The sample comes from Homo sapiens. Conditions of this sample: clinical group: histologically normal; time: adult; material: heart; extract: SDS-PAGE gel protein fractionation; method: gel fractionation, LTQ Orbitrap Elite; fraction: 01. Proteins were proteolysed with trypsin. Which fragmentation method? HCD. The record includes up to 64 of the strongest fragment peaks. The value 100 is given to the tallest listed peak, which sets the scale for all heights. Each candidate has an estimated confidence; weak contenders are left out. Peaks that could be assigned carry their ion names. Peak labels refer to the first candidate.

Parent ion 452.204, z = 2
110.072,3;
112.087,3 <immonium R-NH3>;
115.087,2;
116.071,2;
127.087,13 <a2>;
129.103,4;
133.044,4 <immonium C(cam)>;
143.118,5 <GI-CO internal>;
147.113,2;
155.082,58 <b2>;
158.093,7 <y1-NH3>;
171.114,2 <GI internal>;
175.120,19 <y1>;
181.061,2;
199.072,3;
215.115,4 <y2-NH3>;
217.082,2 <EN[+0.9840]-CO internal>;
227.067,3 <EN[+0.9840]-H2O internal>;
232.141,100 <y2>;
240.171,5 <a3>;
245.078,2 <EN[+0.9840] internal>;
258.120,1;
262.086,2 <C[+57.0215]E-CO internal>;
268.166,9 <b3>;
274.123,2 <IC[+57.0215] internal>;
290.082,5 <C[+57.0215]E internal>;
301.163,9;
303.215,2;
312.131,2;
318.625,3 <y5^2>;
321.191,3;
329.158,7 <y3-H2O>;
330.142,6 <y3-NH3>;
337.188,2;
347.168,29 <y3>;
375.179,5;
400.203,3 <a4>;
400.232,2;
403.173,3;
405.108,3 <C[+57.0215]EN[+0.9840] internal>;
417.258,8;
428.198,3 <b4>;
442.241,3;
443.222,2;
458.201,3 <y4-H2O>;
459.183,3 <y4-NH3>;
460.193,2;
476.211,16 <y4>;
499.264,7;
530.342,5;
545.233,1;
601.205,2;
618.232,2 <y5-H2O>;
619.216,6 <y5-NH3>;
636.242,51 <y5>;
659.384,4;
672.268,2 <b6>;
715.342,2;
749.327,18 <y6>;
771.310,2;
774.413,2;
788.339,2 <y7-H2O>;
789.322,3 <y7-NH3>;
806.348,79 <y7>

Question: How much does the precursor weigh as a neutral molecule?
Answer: Subtract 1.00728 from the m/z and multiply the result by 2: 902.393 Da.

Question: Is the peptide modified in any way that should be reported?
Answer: Yes. What should be reported: carbamidomethylation on C4 and deamidation on N6.

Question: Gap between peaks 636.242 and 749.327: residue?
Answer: Delta = 113.085; match: leucine or isoleucine (L/I) (residue mass 113.084).

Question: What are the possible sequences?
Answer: PGIC[+57.0215]EN[+0.9840]GR
Est. probability: 0.99

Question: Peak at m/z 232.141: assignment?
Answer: m/z 232.141 corresponds to y2, i.e. the last 2 residues (GR), charge 1+.

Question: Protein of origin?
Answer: Fibrillin-1 (FBN1, P35555), residues 2299 to 2306 (not unique: other genes encoding it, 1).